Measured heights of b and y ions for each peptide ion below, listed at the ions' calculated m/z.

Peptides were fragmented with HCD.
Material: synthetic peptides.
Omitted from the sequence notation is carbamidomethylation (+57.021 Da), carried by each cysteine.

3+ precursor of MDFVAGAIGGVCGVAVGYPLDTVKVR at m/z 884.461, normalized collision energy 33
175.119:19% "y1" / 247.075:78% "b2" / 274.187:5% "y2" / 394.143:83% "b3" / 402.282:9% "y3" / 464.285:13% "y8++" / 493.212:13% "b4" / 501.351:4% "y4" /
564.249:8% "b5" / 602.398:39% "y5" / 659.380:7% "y12++" / 692.307:11% "b7" / 717.425:11% "y6" / 805.391:5% "b8" / 817.440:5% "y15++" / 895.485:8% "y17++" /
923.996:18% "y18++" / 927.562:87% "y8" / 980.538:10% "y19++" / 1044.567:22% "y21++" / 1080.086:18% "y22++" / 1090.625:19% "y9" / 1147.647:100% "y10" / 1246.715:37% "y11" /
1317.753:51% "y12" / 1473.842:17% "y14" / 1633.873:12% "y15"

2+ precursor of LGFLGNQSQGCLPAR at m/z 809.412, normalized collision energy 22
171.113:1% "b2" / 175.119:11% "y1" / 246.156:4% "y2" / 318.181:41% "b3" / 343.209:100% "y3" / 431.265:15% "b4" / 456.293:22% "y4" / 488.287:7% "b5" /
508.751:1% "y9++" / 565.772:1% "y10++" / 594.283:7% "y11++" / 602.330:9% "b6" / 616.324:7% "y5" / 650.825:53% "y12++" / 673.345:44% "y6" / 724.359:42% "y13++" /
730.388:14% "b7" / 752.870:13% "y14++" / 801.404:41% "y7" / 817.420:5% "b8" / 888.436:64% "y8" / 945.479:11% "b9" / 1002.500:4% "b10" / 1016.494:26% "y9" /
1130.537:26% "y10" / 1162.531:10% "b11" / 1187.559:79% "y11" / 1275.615:35% "b12" / 1300.643:8% "y12" / 1372.668:1% "b13" / 1443.705:6% "b14" / 1447.711:1% "y13"

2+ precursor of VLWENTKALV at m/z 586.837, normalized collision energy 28
118.086:21% "y1" / 213.160:55% "b2" / 231.170:13% "y2" / 302.207:2% "y3" / 399.239:9% "b3" / 430.302:10% "y4" / 436.237:4% "b7++" / 471.756:15% "b8++" /
480.761:42% "y8++" / 528.298:19% "b9++" / 531.350:12% "y5" / 537.303:10% "y9++" / 645.393:42% "y6" / 743.372:5% "b6" / 774.436:56% "y7" / 871.467:9% "b7" /
942.504:54% "b8" / 960.515:100% "y8" / 1055.588:15% "b9" / 1073.599:12% "y9"

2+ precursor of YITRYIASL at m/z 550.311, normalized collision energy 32
132.102:52% "y1" / 219.134:69% "y2" / 277.155:13% "b2" / 441.248:5% "b7++" / 534.303:19% "b4" / 697.367:26% "b5" / 722.420:8% "y6" / 810.451:40% "b6" /
823.467:100% "y7" / 881.488:80% "b7" / 936.551:16% "y8" / 968.520:27% "b8"

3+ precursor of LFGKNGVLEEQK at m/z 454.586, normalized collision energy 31
147.113:25% "y1" / 261.160:18% "b2" / 275.171:34% "y2" / 323.674:6% "y5++" / 358.708:2% "b7++" / 404.214:25% "y3" / 446.276:2% "b4" / 522.788:25% "y9++" /
533.257:57% "y4" / 551.299:84% "y10++" / 560.319:2% "b5" / 608.322:2% "b11++" / 617.341:16% "b6" / 624.833:95% "y11++" / 646.341:100% "y5" / 716.409:17% "b7" /
745.409:16% "y6" / 802.430:41% "y7" / 916.473:74% "y8" / 1044.568:2% "y9" / 1101.590:3% "y10"

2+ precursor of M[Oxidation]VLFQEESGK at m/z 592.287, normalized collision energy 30
147.113:6% "y1" / 204.134:6% "y2" / 247.111:51% "b2" / 291.166:15% "y3" / 360.195:44% "b3" / 412.693:2% "y7++" / 420.209:10% "y4" / 469.235:1% "y8++" /
507.264:2% "b4" / 549.251:17% "y5" / 635.322:1% "b5" / 677.310:24% "y6" / 824.378:84% "y7" / 937.463:100% "y8" / 1036.531:9% "y9"

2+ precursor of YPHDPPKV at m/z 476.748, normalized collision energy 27
118.086:3% "y1" / 246.181:7% "y2" / 261.123:9% "b2" / 305.635:2% "b5++" / 343.234:7% "y3" / 346.690:65% "y6++" / 354.161:1% "b6++" / 395.216:23% "y7++" /
398.182:5% "b3" / 418.208:14% "b7++" / 440.287:100% "y4" / 513.209:49% "b4" / 555.314:5% "y5" / 610.262:12% "b5" / 692.373:14% "y6" / 707.315:10% "b6" /
789.425:6% "y7" / 835.410:2% "b7"

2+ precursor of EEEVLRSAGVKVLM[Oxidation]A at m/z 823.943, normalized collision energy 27
237.090:47% "y2" / 350.174:62% "y3" / 449.243:20% "y4" / 577.338:35% "y5" / 599.825:26% "b11++" / 649.359:89% "b12++" / 694.900:31% "y13++" / 705.901:87% "b13++" /
759.421:27% "y14++" / 779.419:55% "b14++" / 1070.548:100% "b10" / 1198.643:52% "b11" / 1297.711:52% "b12"

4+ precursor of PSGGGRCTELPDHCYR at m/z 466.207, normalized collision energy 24
175.119:1% "y1" / 185.092:6% "b2" / 256.632:1% "b6++" / 318.140:10% "y4++" / 338.182:2% "y2" / 387.172:1% "b8++" / 424.179:13% "y6++" / 451.693:7% "b9++" /
455.539:2% "b13+++" / 480.721:9% "y7++" / 498.213:9% "y3" / 508.235:6% "b10++" / 508.882:1% "b14+++" / 540.905:2% "y13+++" / 559.912:41% "y14+++" / 588.923:100% "y15+++" /
614.275:5% "b12++" / 635.272:3% "y4" / 675.782:1% "y10++" / 750.299:2% "y5" / 847.352:8% "y6" / 902.378:1% "b9"

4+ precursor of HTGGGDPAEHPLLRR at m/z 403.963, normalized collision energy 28
175.119:20% "y1" / 239.114:24% "b2" / 264.505:4% "y6+++" / 311.633:5% "b7++" / 327.724:25% "y5++" / 363.549:100% "y9+++" / 396.254:51% "y6++" / 410.178:27% "b5" /
460.775:47% "y7++" / 496.293:95% "y8++" / 525.205:76% "b6" / 544.820:84% "y9++" / 654.441:9% "y5" / 659.355:5% "y12++" / 687.865:7% "y13++"

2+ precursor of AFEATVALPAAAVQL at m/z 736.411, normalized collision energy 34
132.102:26% "y1" / 219.113:99% "b2" / 260.160:91% "y2" / 348.155:100% "b3" / 359.229:21% "y3" / 419.193:39% "b4" / 430.266:3% "y4" / 501.303:6% "y5" /
520.240:20% "b5" / 619.309:26% "b6" / 669.393:94% "y7" / 690.346:39% "b7" / 782.477:13% "y8" / 803.430:25% "b8" / 971.520:6% "b10" / 1042.557:4% "b11" /
1113.594:3% "b12"

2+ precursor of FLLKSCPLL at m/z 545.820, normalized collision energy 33
132.102:47% "y1" / 245.186:25% "y2" / 261.160:71% "b2" / 342.239:24% "y3" / 374.244:6% "b3" / 375.204:14% "b6++" / 423.731:8% "b7++" / 502.269:8% "y4" /
717.396:27% "y6" / 749.401:100% "b6" / 830.480:89% "y7" / 846.454:7% "b7" / 943.565:10% "y8" / 959.538:16% "b8"

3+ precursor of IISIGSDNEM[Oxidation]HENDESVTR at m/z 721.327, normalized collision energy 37
175.119:100% "y1" / 227.175:78% "b2" / 276.167:21% "y2" / 314.207:30% "b3" / 375.235:12% "y3" / 462.267:45% "y4" / 543.744:42% "y9++" / 591.310:83% "y5" /
617.262:13% "y10++" / 706.337:27% "y6" / 786.336:7% "b14++" / 820.380:75% "y7" / 868.345:10% "y15++" / 949.422:83% "y8" / 1086.481:71% "y9"

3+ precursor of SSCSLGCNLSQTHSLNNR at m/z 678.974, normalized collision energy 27
175.071:4% "b2" / 175.119:3% "y1" / 528.763:6% "y9++" / 585.305:7% "y10++" / 603.321:8% "y5" / 642.326:12% "y11++" / 722.341:14% "y12++" / 740.380:5% "y6" /
750.852:100% "y13++" / 807.394:27% "y14++" / 841.427:4% "y7" / 850.910:48% "y15++" / 930.902:17% "b17++" / 930.926:17% "y16++" / 1056.518:4% "y9"